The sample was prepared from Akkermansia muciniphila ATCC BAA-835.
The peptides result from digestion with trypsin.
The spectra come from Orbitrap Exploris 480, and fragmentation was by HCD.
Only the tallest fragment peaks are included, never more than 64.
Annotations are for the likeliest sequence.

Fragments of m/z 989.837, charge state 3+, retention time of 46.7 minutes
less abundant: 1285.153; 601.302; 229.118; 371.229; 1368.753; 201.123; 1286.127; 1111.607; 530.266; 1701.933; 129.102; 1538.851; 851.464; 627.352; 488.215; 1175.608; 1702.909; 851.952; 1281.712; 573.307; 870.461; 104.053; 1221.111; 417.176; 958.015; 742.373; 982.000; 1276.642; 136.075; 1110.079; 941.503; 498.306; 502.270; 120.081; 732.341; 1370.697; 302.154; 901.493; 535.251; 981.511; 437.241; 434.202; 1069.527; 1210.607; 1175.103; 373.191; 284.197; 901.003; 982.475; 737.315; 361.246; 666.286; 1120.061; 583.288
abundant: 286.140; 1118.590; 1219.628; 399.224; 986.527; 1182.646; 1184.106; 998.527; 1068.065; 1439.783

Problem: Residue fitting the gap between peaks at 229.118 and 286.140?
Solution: The gap is 57.022, which matches glycine (G), residue mass 57.021.

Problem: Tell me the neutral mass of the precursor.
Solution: With 1.00728 as the proton mass, (m/z − 1.00728) × 3 = 2966.489 Da.

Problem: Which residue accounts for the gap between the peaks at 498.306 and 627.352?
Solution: The gap comes to 129.046. The residue that fits is glutamate (E), residue mass 129.043.

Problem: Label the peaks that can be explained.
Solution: 361.25 y_3 +TLK | 498.31 y_4 +H | 627.35 y_5 +E | 742.37 y_6 +D | 870.46 y_7 +K | 941.50 y_8 +A | 998.53 y_9 +G | 1111.61 y_10 +L | 1182.65 y_11 +A | 1281.71 y_12 +V | 1368.75 y_13 +S | 1439.78 y_14 +A | 1538.85 y_15 +V | 1701.93 y_16 +Y | 851.46 y_16++ | 901.00 y_17++ +V | 958.02 y_18++ +N | 986.53 y_19++ +G | 1068.07 y_20++ +Y | 1118.59 y_21++ +T | 1184.11 y_22++ +M | 1219.63 y_23++ +A | 1285.15 y_24++ +M | 229.12 b_2 +DL | 286.14 b_3 +G | 399.22 b_4 +L | 530.27 b_5 +M | 601.30 b_6 +A | 732.34 b_7 +M | 129.10 y_1-H2O | 981.51 y_9-NH3 | 1110.08 y_21-NH3++ | 1175.10 y_22-H2O++ | 1175.61 y_22-NH3++ | 1210.61 y_23-H2O++ | 1276.64 y_24-NH3++ | 583.29 b_6-H2O | 201.12 a_2 | 371.23 a_4 | 502.27 a_5 | 573.31 a_6 | 284.20 internal LGL | 302.15 internal GLM | 373.19 internal GLMA | 434.20 internal YGNV | 104.05 M immonium | 136.08 Y immonium

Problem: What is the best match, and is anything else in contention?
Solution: DLGLMAMTYGNVYVASVALGAKDEHTLK, probability 0.99

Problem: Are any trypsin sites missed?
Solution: missed=1; after K22.